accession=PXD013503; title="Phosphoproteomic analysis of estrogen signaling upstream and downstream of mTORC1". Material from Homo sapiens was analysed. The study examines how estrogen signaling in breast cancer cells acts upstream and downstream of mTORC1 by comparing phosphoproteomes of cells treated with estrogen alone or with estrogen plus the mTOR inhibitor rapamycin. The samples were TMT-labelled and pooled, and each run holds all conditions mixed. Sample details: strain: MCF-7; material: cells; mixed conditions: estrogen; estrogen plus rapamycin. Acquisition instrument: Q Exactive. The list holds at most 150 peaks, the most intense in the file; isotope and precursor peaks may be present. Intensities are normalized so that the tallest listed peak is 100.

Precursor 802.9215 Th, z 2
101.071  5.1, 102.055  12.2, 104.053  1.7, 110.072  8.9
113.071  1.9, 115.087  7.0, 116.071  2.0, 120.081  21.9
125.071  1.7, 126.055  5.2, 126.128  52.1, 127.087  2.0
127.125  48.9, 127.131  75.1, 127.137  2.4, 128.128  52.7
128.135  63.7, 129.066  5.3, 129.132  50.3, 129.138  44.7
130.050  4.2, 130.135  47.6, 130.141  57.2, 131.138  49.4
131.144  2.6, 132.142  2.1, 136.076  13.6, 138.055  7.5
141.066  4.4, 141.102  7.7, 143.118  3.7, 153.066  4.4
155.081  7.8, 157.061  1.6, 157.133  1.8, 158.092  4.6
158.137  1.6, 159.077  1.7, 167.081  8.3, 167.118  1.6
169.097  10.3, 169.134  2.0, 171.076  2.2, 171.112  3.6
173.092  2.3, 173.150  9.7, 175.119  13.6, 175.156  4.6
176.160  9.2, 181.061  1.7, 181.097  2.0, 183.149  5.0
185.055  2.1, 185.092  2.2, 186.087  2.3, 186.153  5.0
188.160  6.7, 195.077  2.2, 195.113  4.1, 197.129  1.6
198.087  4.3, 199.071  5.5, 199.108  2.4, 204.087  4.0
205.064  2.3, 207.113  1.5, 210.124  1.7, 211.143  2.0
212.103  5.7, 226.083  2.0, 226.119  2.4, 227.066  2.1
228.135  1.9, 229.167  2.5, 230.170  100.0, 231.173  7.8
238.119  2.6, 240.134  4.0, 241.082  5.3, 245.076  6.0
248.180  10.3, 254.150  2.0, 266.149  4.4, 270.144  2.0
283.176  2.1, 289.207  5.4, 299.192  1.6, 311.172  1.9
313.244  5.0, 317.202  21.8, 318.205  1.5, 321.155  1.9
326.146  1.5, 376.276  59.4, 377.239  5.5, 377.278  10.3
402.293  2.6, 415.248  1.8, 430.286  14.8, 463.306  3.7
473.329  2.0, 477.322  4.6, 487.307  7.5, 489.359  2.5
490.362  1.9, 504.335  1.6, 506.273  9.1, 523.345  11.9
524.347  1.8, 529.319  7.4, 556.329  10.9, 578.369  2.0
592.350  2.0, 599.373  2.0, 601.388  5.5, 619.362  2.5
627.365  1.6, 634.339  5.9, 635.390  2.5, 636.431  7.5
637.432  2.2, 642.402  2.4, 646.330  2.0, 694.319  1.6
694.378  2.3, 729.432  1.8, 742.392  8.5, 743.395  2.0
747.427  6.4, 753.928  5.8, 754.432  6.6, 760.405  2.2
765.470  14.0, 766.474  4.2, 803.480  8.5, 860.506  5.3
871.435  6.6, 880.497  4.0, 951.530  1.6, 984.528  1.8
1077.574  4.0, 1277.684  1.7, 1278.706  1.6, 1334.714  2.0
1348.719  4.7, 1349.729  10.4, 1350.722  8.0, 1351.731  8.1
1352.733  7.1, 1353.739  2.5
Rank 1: (+229.16)-SLGS(+79.97)ADELFK(+229.16)
ID confidence: confident
Mass error: +1.3 ppm; Intensity explained: 67%; From protein: Early endosome antigen 1 (EEA1, Q15075); Observed mass: 1603.828 Da
Peak assignments:
376.28 → y1
523.35 → y2
636.43 → y3
765.47 → y4
880.50 → y5
951.53 → y6
317.20 → b1
430.29 → b2
487.31 → b3
1077.57 → y8-H3PO4
556.33 → b4-H3PO4
627.37 → b5-H3PO4
742.39 → b6-H3PO4
871.44 → b7-H3PO4
984.53 → b8-H3PO4
289.21 → a1
402.29 → a2
753.93 → precursor-H3PO4²⁺
102.06 → imm. E
120.08 → imm. F
230.17 → cleaved tag
126.13 → tag reporter
127.13 → tag reporter
127.13 → tag reporter
127.14 → tag reporter
128.13 → tag reporter
128.14 → tag reporter
129.13 → tag reporter
129.14 → tag reporter
130.14 → tag reporter
130.14 → tag reporter
131.14 → tag reporter
131.14 → tag reporter
132.14 → tag reporter M+1
231.17 → cleaved tag M+1
318.21 → b1 M+1
377.28 → y1 M+1
524.35 → y2 M+1
637.43 → y3 M+1
743.40 → b6-H3PO4 M+1
754.43 → precursor-H3PO4²⁺ M+1
766.47 → y4 M+1